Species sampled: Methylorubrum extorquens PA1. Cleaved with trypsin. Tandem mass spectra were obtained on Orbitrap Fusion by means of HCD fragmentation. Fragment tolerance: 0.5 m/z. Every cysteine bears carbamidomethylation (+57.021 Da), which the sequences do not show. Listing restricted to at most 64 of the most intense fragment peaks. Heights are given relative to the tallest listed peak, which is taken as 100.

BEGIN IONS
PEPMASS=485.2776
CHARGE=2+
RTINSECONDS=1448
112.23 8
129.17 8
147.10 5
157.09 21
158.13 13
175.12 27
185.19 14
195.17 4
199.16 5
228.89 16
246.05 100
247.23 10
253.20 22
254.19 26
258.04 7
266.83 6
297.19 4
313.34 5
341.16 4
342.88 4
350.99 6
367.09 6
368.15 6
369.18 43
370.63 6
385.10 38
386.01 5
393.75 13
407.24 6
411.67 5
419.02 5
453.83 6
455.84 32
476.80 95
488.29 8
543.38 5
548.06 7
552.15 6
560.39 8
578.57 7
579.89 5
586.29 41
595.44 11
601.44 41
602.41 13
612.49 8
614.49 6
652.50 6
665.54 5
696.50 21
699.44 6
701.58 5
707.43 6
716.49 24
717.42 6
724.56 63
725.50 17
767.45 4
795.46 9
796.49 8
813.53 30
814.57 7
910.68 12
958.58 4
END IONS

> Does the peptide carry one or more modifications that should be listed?
No modification to report.

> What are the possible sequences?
{"RPDLLEAR": "near certain"}

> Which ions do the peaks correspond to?
a1 (129.17), y1-H2O (157.09), y1 (175.12), y2 (246.05), b2 (254.19), a3 (341.16), b3 (369.18), y7^2+ (407.24), y4 (488.29), b5 (595.44), y5 (601.44), y5 13C (602.41), a6 (696.50), y6-NH3 (699.44), b6-NH3 (707.43), y6 (716.49), y6 13C (717.42), b6 (724.56), b6 13C (725.50), a7 (767.45), b7 (795.46), y7 (813.53), y7 13C (814.57)

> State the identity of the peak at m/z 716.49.
The signal at m/z 716.49 is annotated y6: the last 6 residues (DLLEAR), charge 1+.

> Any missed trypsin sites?
It has none.

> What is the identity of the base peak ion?
m/z 246.05: y2, the last 2 residues (AR), charge 1+.

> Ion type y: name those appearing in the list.
y1, y2, y4, y5, y6 and y7.